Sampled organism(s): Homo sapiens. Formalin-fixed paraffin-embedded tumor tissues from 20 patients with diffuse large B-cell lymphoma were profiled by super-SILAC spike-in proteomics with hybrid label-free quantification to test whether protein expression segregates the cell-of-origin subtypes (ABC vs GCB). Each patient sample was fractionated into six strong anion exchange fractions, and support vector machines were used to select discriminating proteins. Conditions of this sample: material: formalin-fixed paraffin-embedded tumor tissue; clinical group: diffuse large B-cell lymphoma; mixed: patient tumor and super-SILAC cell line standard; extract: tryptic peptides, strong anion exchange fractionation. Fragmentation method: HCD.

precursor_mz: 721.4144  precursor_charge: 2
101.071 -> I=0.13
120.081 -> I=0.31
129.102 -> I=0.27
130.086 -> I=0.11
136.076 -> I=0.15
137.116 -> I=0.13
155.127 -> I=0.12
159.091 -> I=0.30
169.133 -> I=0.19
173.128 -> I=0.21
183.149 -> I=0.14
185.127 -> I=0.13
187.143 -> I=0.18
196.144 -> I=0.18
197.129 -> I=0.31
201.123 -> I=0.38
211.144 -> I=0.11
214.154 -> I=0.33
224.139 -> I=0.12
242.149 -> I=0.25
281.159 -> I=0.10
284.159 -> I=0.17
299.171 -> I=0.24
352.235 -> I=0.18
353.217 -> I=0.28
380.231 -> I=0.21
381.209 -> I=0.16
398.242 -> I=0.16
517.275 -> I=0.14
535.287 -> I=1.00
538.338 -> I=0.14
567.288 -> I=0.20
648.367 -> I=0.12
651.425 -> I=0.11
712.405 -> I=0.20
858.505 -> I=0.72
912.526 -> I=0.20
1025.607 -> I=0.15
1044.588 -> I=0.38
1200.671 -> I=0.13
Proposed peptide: QLGVWPLLPGSFK
Conf.: confident, 99%
Lower-ranked matches: none in contention
PTMs: none; Molecular formula: C71H108N16O16; Monoisotopic mass: 1440.8129 Da; Precursor error: +0.9 ppm; Bonds covered: 7 of 12; Protein match: Coagulation factor V (F5, P12259); Species: Homo sapiens; Measured neutral mass: 1440.814 Da; Stretches of unproven order: Q1-L2, P6-L7, P9-G10, S11-K13
Peaks accounted for:
381.209,y3
535.287,y5
648.367,y6
858.505,y8
1044.588,y9
1200.671,y11
242.149,b2
299.171,b3
398.242,b4
129.102,y1-H2O
130.086,y1-NH3
517.275,y5-H2O
224.139,b2-H2O
281.159,b3-H2O
380.231,b4-H2O
567.288,b5-NH3
101.071,a1
214.154,a2
712.405,prec-H2O^2
183.149,int(PL-CO)
211.144,int(PL)
120.081,imm F
159.091,imm W